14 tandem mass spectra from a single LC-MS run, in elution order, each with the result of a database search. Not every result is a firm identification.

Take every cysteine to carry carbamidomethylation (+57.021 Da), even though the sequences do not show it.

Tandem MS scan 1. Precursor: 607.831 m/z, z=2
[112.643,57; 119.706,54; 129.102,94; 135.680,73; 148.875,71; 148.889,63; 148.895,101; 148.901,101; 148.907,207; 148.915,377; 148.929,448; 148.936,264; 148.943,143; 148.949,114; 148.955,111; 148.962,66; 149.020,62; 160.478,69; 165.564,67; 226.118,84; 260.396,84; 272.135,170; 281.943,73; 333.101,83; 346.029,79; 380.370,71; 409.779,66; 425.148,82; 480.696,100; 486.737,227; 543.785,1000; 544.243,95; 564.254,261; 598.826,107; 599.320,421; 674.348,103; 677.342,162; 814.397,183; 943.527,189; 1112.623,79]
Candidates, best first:
* RDLRPQSSQK: 0.30
Fragment assignments: {"129.102": "y1-H2O", "272.135": "b2", "598.826": "p-H2O++", "599.320": "p-NH3++", "674.348": "y6", "943.527": "y8"}

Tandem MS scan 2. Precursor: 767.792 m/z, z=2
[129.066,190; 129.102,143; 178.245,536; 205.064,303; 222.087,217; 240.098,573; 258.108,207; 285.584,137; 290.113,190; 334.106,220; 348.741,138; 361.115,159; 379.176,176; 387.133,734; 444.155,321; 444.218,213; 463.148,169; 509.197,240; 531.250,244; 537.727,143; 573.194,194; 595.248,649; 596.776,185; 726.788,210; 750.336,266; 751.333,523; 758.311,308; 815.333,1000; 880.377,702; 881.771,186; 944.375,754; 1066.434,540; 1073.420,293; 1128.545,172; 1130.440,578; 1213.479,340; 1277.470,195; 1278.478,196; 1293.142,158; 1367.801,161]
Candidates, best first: unidentified

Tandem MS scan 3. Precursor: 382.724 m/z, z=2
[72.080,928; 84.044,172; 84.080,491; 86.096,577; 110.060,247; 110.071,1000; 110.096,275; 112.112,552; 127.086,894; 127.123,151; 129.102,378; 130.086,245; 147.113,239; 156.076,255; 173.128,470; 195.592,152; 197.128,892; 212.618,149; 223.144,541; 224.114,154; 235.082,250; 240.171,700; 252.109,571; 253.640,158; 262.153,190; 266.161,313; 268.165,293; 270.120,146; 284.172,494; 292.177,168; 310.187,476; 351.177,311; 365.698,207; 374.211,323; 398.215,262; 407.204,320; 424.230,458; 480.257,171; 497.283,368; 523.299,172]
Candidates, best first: not identified

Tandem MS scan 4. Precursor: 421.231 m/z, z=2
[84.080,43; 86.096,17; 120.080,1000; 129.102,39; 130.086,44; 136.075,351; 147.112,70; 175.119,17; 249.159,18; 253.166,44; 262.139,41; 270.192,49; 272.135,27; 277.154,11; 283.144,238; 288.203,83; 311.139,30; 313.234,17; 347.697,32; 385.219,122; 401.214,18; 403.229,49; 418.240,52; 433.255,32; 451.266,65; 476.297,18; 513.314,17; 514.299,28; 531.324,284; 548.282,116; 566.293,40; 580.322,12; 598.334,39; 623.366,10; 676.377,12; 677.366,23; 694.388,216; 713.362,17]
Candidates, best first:
* FAATYIR: 0.45
Fragment assignments: {"86.096": "immonium L/I", "120.080": "immonium F", "136.075": "immonium Y", "175.119": "y1", "249.159": "int YI-CO", "270.192": "y2-H2O", "277.154": "int YI", "288.203": "y2", "347.697": "y6++", "433.255": "y3-H2O", "451.266": "y3", "676.377": "y6-H2O", "677.366": "y6-NH3", "694.388": "y6"}

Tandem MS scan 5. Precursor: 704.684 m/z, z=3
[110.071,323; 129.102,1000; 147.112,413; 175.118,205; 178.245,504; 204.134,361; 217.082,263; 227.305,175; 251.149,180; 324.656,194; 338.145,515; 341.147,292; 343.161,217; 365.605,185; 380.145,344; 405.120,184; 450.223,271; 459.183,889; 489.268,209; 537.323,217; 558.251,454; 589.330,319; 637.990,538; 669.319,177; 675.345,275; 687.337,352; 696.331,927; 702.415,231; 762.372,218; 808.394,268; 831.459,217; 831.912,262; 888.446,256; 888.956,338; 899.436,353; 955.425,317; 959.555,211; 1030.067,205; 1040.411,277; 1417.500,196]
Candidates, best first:
* AEHICNEADLKEIANKEK: 0.90
Fragment assignments: {"110.071": "immonium H", "129.102": "y1-H2O", "147.112": "y1", "338.145": "b3", "589.330": "y5", "637.990": "y16+++", "702.415": "y6", "831.459": "y7", "959.555": "y8", "1040.411": "b9"}

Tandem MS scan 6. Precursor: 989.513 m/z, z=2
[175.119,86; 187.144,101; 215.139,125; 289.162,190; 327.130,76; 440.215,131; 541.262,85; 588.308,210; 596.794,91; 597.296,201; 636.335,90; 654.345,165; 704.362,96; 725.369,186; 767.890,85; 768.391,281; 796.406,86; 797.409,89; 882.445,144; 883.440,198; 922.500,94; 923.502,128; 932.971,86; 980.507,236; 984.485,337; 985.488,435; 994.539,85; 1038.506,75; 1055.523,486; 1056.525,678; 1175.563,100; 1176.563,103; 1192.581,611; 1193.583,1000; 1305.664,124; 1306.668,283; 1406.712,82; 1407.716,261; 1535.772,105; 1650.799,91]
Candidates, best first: no peptide assigned
Seems to contain ions of: LTLDGATIHATSAHGLENR (2+, m/z 989.01): y1 175.119, b2 215.139, y2 289.162, y5 588.308, y6 725.369, y7 796.406, y8 883.440, b9 922.500, y9 984.485, y10 1055.523, y11 1192.581, y12 1305.664, y13 1406.712

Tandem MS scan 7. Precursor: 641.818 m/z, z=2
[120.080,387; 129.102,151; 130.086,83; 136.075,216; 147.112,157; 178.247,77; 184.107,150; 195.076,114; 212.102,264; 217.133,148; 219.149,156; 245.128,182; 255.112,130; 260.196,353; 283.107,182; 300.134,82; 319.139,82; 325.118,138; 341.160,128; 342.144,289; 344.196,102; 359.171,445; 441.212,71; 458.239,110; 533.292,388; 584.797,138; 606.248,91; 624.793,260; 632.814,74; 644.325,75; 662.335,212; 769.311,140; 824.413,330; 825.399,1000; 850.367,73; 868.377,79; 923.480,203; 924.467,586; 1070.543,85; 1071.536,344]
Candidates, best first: no reliable match
Seems to contain ions of: NPFVYQGTDLK (2+, m/z 641.33): y1 147.112, b2 212.102, y2 260.196, b3 359.171, b4 458.239, y5 533.292, y7 824.413, y8 923.480

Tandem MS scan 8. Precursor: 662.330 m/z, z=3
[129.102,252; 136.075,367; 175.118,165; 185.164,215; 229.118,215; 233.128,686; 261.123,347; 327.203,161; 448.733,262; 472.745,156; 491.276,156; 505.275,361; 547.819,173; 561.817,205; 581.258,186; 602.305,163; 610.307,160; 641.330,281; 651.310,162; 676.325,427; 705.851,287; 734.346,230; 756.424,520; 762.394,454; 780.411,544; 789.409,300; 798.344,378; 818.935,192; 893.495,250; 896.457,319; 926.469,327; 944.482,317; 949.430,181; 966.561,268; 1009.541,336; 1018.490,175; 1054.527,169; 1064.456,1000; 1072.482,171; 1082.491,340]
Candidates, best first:
* MDKYGLIGYPLEHSFSK: 0.50
Fragment assignments: {"129.102": "y1-H2O", "136.075": "immonium Y", "472.745": "y8++", "734.346": "y6", "926.469": "y8-H2O", "944.482": "y8"}
Probable co-eluting peptide: VKRPNGEDLIIEVQQHIGEDTVR (4+, m/z 662.11): y1 175.118, y6 676.325, y7 789.409, b8 896.457, b9 1009.541, y9 1054.527

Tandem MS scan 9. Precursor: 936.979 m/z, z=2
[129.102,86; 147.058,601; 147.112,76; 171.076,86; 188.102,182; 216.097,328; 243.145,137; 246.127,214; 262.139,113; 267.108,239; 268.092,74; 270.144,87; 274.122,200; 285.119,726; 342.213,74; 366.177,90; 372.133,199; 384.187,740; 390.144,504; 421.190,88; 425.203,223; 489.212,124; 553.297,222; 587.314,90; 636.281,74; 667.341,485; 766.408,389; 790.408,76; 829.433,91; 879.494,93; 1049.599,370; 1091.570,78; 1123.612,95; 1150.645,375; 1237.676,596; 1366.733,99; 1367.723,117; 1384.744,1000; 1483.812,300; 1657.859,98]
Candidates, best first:
* NTCVFSTLAIVNKYDK: 0.95
Fragment assignments: {"129.102": "y1-H2O", "147.112": "y1", "188.102": "a2", "216.097": "b2", "262.139": "y2", "342.213": "int VNK", "425.203": "y3", "553.297": "y4", "667.341": "y5", "766.408": "y6", "829.433": "y14++", "879.494": "y7", "1657.859": "y14"}

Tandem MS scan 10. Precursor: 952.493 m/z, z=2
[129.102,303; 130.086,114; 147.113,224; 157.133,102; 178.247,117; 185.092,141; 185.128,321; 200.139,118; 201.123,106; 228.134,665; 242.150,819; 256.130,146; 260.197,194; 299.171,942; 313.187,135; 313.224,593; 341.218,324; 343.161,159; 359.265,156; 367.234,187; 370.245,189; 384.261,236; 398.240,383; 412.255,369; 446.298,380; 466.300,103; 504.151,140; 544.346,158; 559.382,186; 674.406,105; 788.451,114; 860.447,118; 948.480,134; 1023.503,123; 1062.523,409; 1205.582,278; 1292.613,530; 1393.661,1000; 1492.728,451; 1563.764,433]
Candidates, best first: unknown

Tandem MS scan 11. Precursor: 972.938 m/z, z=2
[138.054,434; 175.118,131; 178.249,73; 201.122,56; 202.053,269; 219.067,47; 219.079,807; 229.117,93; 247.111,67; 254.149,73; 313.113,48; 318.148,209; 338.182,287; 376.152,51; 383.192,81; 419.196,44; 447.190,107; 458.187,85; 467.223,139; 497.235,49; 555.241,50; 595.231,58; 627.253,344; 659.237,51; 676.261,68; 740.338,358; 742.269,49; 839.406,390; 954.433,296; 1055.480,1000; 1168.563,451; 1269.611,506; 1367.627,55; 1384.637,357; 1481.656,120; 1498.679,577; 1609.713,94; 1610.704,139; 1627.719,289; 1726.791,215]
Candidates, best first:
* [Acetyl]-M[Oxidation]KEMETYNLLDESQR: 0.60
Fragment assignments: {"175.118": "y1", "254.149": "b2-CH4SO", "318.148": "b2", "383.192": "b3-CH4SO", "419.196": "a3", "447.190": "b3", "1367.627": "y11", "1481.656": "y12-NH3", "1498.679": "y12", "1609.713": "y13-H2O", "1610.704": "y13-NH3", "1627.719": "y13"}

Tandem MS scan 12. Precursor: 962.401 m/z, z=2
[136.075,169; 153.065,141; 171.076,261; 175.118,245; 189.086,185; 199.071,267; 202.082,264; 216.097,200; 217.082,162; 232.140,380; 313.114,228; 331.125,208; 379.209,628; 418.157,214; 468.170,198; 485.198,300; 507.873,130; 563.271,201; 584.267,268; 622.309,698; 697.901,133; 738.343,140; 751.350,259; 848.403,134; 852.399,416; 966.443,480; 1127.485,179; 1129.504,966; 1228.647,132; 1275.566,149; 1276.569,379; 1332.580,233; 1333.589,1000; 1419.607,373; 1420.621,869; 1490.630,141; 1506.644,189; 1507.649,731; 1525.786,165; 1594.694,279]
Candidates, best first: unidentified

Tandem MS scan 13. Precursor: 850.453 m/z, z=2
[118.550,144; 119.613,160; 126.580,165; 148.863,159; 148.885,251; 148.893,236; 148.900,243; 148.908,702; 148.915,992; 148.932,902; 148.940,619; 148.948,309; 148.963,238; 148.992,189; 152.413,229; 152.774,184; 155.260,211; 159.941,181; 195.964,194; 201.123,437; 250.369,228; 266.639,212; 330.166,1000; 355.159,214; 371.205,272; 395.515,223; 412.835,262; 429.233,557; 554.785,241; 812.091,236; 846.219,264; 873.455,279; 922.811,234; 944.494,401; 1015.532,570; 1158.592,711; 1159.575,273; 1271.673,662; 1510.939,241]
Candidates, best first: no reliable match

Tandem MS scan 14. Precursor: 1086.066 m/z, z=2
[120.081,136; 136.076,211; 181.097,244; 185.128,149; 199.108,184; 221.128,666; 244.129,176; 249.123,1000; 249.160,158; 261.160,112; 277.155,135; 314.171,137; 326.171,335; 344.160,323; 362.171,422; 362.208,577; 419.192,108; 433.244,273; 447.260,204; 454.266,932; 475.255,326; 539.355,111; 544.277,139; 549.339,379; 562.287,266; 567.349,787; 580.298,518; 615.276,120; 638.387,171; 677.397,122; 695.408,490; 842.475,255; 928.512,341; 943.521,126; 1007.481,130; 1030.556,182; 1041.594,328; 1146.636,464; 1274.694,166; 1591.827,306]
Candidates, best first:
* KGGTSTNLEPNAEKLVAEANK: 0.35
* LVELM[Oxidation]AHSPTRLFQIDER: 0.10
Another sequence also explains some of the peaks.
Fragment assignments for the leading candidate: {"244.129": "y2-NH3", "261.160": "y2"}

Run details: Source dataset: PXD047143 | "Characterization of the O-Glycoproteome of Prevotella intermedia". The sample material stems from Prevotella intermedia ATCC 25611 = DSM 20706. Sample details: strain: ATCC 25611. The sample was digested using trypsin. Instrument = Orbitrap Fusion Lumos.